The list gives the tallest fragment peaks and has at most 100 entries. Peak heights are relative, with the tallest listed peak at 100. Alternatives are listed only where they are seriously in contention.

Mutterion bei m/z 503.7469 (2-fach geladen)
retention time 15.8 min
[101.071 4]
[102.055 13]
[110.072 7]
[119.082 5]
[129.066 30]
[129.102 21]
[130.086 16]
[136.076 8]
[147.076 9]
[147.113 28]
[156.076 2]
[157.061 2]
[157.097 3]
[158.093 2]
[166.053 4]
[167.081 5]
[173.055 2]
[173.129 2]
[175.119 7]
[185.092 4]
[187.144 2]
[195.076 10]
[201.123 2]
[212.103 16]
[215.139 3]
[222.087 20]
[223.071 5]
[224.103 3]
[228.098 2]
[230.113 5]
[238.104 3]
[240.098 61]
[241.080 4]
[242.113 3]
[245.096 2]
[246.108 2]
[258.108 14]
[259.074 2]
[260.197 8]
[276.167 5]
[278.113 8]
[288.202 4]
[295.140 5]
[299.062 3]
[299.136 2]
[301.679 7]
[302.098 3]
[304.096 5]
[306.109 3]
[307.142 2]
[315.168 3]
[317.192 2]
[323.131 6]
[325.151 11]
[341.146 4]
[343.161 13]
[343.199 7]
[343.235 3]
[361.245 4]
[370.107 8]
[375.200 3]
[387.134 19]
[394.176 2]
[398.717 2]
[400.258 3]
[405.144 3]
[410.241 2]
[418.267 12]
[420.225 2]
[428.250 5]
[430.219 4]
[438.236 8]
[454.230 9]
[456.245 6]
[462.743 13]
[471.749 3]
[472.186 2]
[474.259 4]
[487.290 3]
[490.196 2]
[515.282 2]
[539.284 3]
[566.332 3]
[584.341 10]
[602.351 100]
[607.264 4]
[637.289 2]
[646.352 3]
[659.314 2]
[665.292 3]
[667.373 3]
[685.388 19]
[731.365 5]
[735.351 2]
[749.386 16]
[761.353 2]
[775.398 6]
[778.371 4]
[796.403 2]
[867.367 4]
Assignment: EQM[+15.9949]PSGTLK
ID confidence: 0.99
Other possibilities: none found
Modifications: oxidation on M3
Calculated monoisotopic mass: 1005.4801 Da
Precursor mass error: -0.8 ppm
Matched intensity: 59%
Bond coverage: 6 of 8
Residues the ladder does not order: E1-Q2, P4-S5
Peaks accounted for: 101.071 is Imm-Q, 102.055 is a1, 129.102 is y1-H2O, 130.086 is y1-NH3, 147.113 is y1, 157.097 is internal PS-CO, 167.081 is internal PS-H2O, 185.092 is internal PS, 187.144 is internal TL-CO, 201.123 is y4-NH3(2+), 215.139 is internal TL, 224.103 is internal PSG-H2O, 228.098 is internal SGT-H2O, 230.113 is a2, 240.098 is b2-H2O, 241.080 is b2-NH3, 242.113 is internal PSG, 245.096 is internal M[+15.9949]P, 246.108 is internal SGT, 258.108 is b2, 260.197 is y2, 301.679 is y6(2+), 341.146 is b3-CH4SO, 343.161 is internal PSGT, 343.199 is y7-CH4SO(2+), 343.235 is y3-H2O, 361.245 is y3, 375.200 is y7(2+), 387.134 is b3-H2O, 400.258 is y4-H2O, 405.144 is b3, 418.267 is y4, 430.219 is y8-H2O(2+), 456.245 is internal PSGTL, 471.749 is precursor-CH4SO(2+), 487.290 is y5-H2O, 584.341 is y6-H2O, 602.351 is y6, 685.388 is y7-CH4SO, 749.386 is y7

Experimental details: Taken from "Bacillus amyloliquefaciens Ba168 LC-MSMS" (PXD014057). Sample: Bacillus amyloliquefaciens. Shotgun proteomic profiling of the secreted proteins of the biocontrol strain Bacillus amyloliquefaciens Ba168 to identify antimicrobial proteins active against apple blue mold (Penicillium expansum). A single culture supernatant protein sample was analysed; no comparative groups. Conditions of this sample: strain: Ba168 (CGMCC 6462); material: culture supernatant proteins; medium: inorganic nitrogen medium (glucose, ammonium sulfate); time: 72 h; extract: ammonium sulfate precipitate, tryptic digest. The proteins underwent trypsin digestion. Instrument: Q Exactive.